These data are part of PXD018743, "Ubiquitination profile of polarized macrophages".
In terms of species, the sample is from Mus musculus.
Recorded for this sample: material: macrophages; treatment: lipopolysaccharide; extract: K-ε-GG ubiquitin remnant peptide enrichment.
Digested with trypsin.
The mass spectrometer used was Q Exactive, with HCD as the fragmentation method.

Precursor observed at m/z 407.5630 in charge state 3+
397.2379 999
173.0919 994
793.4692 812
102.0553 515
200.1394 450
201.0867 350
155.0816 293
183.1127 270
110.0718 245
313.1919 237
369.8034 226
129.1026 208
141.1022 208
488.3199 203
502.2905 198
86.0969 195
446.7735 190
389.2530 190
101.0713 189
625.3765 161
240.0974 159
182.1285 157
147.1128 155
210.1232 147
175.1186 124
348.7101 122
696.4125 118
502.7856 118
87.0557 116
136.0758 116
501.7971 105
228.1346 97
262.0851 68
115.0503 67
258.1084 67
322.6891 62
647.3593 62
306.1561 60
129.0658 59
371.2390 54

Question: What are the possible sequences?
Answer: AEQVPAHVK[+114.0429]K (prob. 98%)

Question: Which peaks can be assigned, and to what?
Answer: 147.1128: y1; 389.2530: y2; 488.3199: y3; 625.3765: y4; 313.1919: y4++; 696.4125: y5; 348.7101: y5++; 793.4692: y6; 397.2379: y6++; 446.7735: y7++; 201.0867: b2; 129.1026: y1-H2O; 371.2390: y2-H2O; 502.2905: y8-NH3++; 173.0919: a2; 200.1394: internal QV-CO; 228.1346: internal QV; 240.0974: internal EQ-H2O; 258.1084: internal EQ; 306.1561: internal PAH; 647.3593: internal PAHVK[+114.0429]; 101.0713: imm Q; 102.0553: imm E; 110.0718: imm H

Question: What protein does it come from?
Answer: Threonylcarbamoyladenosine tRNA methylthiotransferase (Cdkal1, Q91WE6), residues 404 to 413.

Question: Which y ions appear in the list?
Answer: y1, y2, y3, y4, y5, y6 and y7.

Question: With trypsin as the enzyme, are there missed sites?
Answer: The peptide contains none.

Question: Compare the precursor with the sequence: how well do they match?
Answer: Against the calculated m/z of 407.5630, the error is -0.1 ppm.